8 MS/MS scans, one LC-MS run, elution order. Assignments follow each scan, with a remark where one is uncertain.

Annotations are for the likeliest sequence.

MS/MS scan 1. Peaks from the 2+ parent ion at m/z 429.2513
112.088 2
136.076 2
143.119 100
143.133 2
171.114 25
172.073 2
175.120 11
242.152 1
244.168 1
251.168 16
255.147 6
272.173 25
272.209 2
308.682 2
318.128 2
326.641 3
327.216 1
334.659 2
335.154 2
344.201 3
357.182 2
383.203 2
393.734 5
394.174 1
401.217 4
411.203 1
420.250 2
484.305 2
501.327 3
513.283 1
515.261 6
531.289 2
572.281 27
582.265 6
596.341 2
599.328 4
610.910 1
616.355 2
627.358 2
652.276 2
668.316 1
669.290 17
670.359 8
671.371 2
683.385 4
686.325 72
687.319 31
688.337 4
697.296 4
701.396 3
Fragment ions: 175.120 = y1, 501.327 = y4, 251.168 = y4++, 616.355 = y5, 308.682 = y5++, 344.201 = y6++, 393.734 = y7++, 171.114 = b2, 242.152 = b3, 357.182 = b4, 683.385 = b7, 484.305 = y4-NH3, 599.328 = y5-NH3, 670.359 = y6-NH3, 143.119 = a2, 420.250 = precursor-H2O++, 327.216 = int. AVR, 112.088 = R-NH3 immonium
Candidates, best first:
* AVADAVRR | 0.65
* something unlisted | 0.35
Probable co-eluting peptide: GINGNEPR (2+), giving 272.173 = y2, 401.217 = y3, 515.261 = y4, 572.281 = y5, 686.325 = y6

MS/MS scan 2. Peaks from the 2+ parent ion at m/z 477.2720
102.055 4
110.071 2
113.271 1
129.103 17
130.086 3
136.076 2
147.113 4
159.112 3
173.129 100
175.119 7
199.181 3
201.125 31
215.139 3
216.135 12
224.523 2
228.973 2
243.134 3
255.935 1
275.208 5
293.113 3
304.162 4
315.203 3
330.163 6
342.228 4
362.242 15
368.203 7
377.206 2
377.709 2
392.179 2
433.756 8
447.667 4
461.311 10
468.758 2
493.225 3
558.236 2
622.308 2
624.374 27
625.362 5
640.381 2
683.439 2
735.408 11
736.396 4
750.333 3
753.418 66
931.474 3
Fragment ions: none
Candidates, best first: unidentified

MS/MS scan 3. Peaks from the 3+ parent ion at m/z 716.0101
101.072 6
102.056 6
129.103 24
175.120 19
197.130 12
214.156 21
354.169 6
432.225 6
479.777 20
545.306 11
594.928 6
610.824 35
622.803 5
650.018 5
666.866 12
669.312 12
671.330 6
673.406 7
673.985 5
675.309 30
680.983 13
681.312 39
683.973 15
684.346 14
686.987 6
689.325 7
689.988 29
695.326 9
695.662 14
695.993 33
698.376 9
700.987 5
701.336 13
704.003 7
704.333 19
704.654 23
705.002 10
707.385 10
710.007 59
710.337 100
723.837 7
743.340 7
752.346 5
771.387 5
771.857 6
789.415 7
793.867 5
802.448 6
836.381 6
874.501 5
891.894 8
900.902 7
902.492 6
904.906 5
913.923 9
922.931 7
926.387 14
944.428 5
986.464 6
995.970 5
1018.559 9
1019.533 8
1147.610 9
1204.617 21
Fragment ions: none
Candidates, best first: unassigned

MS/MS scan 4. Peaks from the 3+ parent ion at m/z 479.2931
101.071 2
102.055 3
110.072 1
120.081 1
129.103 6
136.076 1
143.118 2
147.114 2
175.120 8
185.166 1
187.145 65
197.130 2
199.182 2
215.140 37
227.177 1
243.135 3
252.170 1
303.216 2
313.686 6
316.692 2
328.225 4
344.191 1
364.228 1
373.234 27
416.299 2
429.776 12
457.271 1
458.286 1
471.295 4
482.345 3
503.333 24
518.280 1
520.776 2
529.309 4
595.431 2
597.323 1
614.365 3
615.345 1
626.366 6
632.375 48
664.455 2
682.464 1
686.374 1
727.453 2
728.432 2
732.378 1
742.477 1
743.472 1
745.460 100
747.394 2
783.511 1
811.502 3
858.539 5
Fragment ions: none
Candidates, best first: no peptide assigned

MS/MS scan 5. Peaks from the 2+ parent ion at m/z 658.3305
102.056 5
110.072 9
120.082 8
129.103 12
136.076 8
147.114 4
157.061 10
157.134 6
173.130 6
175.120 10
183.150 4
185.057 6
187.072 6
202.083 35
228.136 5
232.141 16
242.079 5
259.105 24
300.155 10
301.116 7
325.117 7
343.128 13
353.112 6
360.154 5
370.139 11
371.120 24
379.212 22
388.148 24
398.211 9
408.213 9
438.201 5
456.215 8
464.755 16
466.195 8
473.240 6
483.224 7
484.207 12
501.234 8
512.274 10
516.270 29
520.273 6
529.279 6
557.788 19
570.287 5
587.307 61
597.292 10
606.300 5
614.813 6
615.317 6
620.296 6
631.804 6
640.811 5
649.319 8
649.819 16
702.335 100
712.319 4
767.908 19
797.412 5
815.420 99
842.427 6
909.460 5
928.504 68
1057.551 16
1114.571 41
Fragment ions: none
Candidates, best first: no confident match

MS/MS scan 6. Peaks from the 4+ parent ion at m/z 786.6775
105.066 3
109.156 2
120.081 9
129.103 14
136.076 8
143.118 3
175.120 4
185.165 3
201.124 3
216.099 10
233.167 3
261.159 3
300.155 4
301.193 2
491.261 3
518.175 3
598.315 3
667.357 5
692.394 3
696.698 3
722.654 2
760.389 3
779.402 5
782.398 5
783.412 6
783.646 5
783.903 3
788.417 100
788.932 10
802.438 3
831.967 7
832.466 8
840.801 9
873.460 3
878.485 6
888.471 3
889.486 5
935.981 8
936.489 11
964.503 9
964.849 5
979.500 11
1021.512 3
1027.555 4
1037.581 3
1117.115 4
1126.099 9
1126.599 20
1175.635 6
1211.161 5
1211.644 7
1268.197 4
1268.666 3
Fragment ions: none
Candidates, best first: not identified

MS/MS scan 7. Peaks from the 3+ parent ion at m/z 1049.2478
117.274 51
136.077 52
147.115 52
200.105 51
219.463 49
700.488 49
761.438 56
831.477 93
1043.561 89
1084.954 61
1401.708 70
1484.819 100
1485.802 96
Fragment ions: none
Candidates, best first: not identified

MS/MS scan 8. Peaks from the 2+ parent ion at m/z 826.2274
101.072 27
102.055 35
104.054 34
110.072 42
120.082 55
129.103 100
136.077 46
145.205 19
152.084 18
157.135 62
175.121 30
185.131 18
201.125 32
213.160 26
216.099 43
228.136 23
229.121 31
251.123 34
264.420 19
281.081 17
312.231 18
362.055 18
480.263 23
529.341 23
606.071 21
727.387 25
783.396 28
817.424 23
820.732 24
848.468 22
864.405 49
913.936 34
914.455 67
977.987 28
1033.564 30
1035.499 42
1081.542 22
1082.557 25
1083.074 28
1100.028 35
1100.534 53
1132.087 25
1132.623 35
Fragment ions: none
Candidates, best first: unidentified

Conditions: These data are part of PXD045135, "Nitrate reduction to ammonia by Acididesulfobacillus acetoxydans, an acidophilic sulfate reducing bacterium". Taxon: Acididesulfobacillus acetoxydans. Recorded for this sample: strain: DSM 29876; material: cells; medium: anoxic basal medium with glycerol and yeast extract; time: mid-exponential phase; treatment: nitrate as electron acceptor (20 mM nitrate). Digest: trypsin. Run on Orbitrap Exploris 480, fragmented with HCD.